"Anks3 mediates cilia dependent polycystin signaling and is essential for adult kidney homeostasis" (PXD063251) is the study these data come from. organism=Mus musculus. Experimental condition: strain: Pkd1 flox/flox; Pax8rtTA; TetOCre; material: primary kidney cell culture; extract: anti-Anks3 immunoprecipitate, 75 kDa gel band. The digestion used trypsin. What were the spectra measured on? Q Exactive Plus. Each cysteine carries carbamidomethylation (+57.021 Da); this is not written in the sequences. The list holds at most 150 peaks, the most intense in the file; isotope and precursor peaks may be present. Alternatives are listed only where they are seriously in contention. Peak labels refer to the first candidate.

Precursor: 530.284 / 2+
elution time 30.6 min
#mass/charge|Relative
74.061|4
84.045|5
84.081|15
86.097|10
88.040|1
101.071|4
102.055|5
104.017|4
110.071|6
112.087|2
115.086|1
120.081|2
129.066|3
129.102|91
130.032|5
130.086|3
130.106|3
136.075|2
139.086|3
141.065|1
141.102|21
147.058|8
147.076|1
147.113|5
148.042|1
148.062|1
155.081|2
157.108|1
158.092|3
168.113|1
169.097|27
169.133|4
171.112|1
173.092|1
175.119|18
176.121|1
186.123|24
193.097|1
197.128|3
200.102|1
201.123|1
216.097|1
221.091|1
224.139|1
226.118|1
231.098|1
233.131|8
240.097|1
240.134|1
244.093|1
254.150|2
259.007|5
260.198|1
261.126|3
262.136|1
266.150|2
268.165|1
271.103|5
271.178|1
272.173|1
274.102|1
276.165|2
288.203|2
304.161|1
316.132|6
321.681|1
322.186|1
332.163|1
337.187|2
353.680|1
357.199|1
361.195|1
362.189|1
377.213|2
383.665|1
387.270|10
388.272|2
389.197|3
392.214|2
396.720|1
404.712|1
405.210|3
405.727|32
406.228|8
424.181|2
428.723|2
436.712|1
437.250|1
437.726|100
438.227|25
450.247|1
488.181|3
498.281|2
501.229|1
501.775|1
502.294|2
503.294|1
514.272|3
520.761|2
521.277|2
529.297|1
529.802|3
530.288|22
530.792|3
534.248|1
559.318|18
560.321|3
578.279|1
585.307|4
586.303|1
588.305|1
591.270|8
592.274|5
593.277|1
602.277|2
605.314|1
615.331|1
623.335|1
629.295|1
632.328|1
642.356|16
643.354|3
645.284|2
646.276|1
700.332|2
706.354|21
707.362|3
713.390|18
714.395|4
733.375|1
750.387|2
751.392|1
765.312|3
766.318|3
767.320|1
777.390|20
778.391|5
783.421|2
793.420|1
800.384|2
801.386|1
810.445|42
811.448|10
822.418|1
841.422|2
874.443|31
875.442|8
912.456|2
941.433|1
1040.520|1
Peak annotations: 175.119: y1 +R, 288.203: y2 +L, 387.270: y3 +V, 502.294: y4 +D, 559.318: y5 +G, 706.354: y6 +M[Oxidation], 353.680: y6 2+, 777.390: y7 +A, 389.197: y7 2+, 874.443: y8 +P, 437.726: y8 2+, 501.775: y9 2+ +K, 186.123: b2 +GK, 157.108: y1-H2O, 158.092: y1-NH3, 271.178: y2-NH3, 642.356: y6-CH4SO, 321.681: y6-CH4SO 2+, 713.390: y7-CH4SO, 357.199: y7-CH4SO 2+, 810.445: y8-CH4SO, 405.727: y8-CH4SO 2+, 428.723: y8-H2O 2+, 168.113: b2-H2O, 169.097: b2-NH3, 266.150: b3-NH3, 337.187: b4-NH3, 437.250: b5-CH4SO, 498.281: p-CH4SO 2+, 521.277: p-H2O 2+, 316.132: PAM[Oxidation] internal, 488.181: PAM[Oxidation]GD internal, 84.081: imm. K-NH3, 86.097: imm. L/I, 88.040: imm. D, 112.087: imm. R-NH3, 176.121: y1 isotope, 388.272: y3 isotope, 406.228: y8-CH4SO 2+ isotope, 438.227: y8 2+ isotope, 503.294: y4 isotope, 560.321: y5 isotope, 643.354: y6-CH4SO isotope, 707.362: y6 isotope, 714.395: y7-CH4SO isotope, 778.391: y7 isotope, 811.448: y8-CH4SO isotope, 875.442: y8 isotope
Sequence: GKPAM[Oxidation]GDVLR
ID confidence: almost certain
Alternative assignments: n/a
PTMs: oxidation on M5; Calculated monoisotopic mass: 1058.5543 Da; Explained intensity: 61%; Bond coverage: 9 of 9; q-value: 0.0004; Protein: FMR1-interacting protein NUFIP2 (Nufip2, Q5F2E7); Position in protein: 292-301; Neutral mass: 1058.553 Da; Order not fixed by the main ion series: none